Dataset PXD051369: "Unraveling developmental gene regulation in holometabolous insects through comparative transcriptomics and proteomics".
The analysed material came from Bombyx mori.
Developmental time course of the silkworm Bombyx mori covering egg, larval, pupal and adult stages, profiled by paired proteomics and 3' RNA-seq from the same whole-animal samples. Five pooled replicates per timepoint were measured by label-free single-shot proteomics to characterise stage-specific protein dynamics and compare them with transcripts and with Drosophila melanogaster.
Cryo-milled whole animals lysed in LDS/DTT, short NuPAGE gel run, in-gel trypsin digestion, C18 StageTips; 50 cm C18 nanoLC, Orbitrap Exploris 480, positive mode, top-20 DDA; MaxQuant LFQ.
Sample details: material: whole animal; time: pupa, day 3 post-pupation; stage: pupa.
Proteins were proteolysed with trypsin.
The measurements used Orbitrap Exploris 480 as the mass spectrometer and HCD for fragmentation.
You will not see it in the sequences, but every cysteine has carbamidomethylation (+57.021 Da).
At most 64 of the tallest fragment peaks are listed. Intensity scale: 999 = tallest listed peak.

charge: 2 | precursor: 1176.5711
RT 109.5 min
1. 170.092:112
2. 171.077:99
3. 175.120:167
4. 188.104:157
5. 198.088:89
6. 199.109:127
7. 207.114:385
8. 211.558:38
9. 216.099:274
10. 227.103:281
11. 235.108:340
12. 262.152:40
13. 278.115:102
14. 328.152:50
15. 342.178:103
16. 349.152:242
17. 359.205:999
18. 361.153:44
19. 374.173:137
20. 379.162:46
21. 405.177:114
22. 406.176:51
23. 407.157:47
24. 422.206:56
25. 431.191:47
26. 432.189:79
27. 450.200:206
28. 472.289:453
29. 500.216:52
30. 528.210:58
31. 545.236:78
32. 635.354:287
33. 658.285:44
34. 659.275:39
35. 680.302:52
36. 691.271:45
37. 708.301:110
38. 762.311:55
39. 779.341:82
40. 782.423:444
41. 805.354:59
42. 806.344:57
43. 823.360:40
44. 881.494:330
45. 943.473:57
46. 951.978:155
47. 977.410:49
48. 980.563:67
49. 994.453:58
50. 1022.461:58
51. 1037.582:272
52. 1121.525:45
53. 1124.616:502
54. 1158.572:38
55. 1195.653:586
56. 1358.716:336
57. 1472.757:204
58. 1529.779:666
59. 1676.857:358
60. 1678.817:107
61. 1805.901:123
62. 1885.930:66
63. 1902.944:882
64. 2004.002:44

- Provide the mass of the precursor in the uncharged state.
  With 1.00728 as the proton mass, (m/z − 1.00728) × 2 = 2351.128 Da.

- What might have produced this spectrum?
  AYNTPEFGNYASGVVFYLPSR 99%

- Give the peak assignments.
  m/z 175.120: y1
m/z 188.104: NT-CO internal
m/z 198.088: NT-H2O internal
m/z 199.109: TP internal
m/z 207.114: a2
m/z 216.099: NT internal
m/z 227.103: PE internal
m/z 235.108: b2
m/z 262.152: y2
m/z 278.115: YN internal
m/z 328.152: TPE internal
m/z 342.178: y3-NH3
m/z 349.152: b3
m/z 359.205: y3
m/z 361.153: YNT-H2O internal
m/z 374.173: PEF internal
m/z 379.162: YNT internal
m/z 406.176: GNYA internal
m/z 422.206: a4
m/z 431.191: PEFG internal
m/z 432.189: b4-H2O
m/z 450.200: b4
m/z 472.289: y4
m/z 545.236: PEFGN internal
m/z 635.354: y5
m/z 658.285: b6-H2O
m/z 659.275: b6-NH3
m/z 708.301: PEFGNY internal
m/z 782.423: y6
m/z 805.354: b7-H2O
m/z 806.344: b7-NH3
m/z 823.360: b7
m/z 881.494: y7
m/z 943.473: y17-NH3^2+
m/z 951.978: y17^2+
m/z 977.410: b9-NH3
m/z 980.563: y8
m/z 1037.582: y9
m/z 1124.616: y10
m/z 1195.653: y11
m/z 1358.716: y12
m/z 1472.757: y13
m/z 1529.779: y14
m/z 1676.857: y15
m/z 1805.901: y16
m/z 1885.930: y17-NH3
m/z 1902.944: y17
m/z 2004.002: y18

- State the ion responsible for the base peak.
  m/z 359.205: y3, the last 3 residues (PSR), charge 1+.

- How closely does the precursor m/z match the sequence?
  Against the calculated m/z of 1176.5684, the error is +2.3 ppm.

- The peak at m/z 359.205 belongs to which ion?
  The peak at m/z 359.205 is y3: the last 3 residues (PSR), charge 1+.